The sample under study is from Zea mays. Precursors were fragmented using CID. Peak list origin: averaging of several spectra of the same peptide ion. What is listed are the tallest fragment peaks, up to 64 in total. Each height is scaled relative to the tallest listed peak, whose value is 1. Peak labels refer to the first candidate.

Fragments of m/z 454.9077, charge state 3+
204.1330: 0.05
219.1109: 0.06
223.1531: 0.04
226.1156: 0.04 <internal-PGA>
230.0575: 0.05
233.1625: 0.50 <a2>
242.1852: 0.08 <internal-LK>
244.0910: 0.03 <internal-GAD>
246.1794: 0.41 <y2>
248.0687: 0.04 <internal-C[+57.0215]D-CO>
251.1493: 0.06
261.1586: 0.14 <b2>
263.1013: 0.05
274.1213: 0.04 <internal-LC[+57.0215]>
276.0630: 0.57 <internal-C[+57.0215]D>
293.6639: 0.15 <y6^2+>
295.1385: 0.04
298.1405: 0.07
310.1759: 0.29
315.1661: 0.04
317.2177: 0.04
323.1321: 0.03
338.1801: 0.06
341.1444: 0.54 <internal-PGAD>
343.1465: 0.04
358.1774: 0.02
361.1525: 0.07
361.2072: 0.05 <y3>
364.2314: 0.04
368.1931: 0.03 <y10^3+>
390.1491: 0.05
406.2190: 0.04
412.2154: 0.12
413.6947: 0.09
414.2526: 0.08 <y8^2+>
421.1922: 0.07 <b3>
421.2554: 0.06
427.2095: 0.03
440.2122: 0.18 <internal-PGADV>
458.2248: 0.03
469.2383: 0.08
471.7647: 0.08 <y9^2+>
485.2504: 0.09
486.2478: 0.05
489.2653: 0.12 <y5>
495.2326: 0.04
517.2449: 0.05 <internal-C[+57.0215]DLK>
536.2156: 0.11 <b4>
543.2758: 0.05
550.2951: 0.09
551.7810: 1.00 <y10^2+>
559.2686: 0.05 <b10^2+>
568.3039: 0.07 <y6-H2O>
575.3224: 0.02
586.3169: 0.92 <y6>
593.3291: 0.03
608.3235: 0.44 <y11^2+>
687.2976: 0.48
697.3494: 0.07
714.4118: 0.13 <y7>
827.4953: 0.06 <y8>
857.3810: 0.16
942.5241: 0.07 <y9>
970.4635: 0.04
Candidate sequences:
* FLC[+57.0215]DLKPGADVK 99%
Formula: C61H99N15O18S
Share of listed intensity explained: 69%
Stretches of unproven order: G8-A9, V11-K12